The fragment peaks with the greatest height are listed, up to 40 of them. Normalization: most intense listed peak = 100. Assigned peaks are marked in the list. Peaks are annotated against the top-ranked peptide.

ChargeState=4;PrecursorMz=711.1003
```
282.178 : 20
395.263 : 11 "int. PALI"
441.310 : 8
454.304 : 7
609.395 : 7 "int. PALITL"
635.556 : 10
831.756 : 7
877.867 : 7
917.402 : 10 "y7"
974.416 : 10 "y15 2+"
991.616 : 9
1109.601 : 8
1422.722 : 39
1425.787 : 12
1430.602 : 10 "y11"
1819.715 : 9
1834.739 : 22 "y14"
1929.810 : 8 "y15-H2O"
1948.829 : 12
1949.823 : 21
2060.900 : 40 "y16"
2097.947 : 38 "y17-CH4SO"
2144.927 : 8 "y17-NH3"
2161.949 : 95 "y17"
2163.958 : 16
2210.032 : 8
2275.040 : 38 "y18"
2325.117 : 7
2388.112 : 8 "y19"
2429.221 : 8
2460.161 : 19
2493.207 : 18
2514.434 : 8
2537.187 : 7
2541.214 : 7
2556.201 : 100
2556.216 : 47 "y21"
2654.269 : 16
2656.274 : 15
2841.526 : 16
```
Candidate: SVVPALITLLQM(+15.99)EHNFDIM(+15.99)NHAC(+57.02)R, high, 90%
PTMs: oxidation on M12, oxidation on M19 and carbamidomethylation on C23
Chemical formula: C122H197N35O37S3
Precursor error: -1.8 ppm
Intensity explained: 46%
Backbone bonds with an ion: 9 of 23
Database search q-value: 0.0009
Protein: E3 ubiquitin-protein ligase TRIP12 (Trip12, G5E870)
Neutral mass: 2840.372 Da
Order taken from the database: S1-V3, P4-A5, Q11-E13, H14-D17, I18-R24

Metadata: Origin (species): Mus musculus. Sample details: treatment: proximity-dependent biotinylation of Lima1 interactors; extract: anti-biotin antibody enrichment of biotinylated peptides. Proteolysis: trypsin. The mass spectrometer was timsTOF Pro. Charge deconvolution was applied to those fragments whose charge was readable.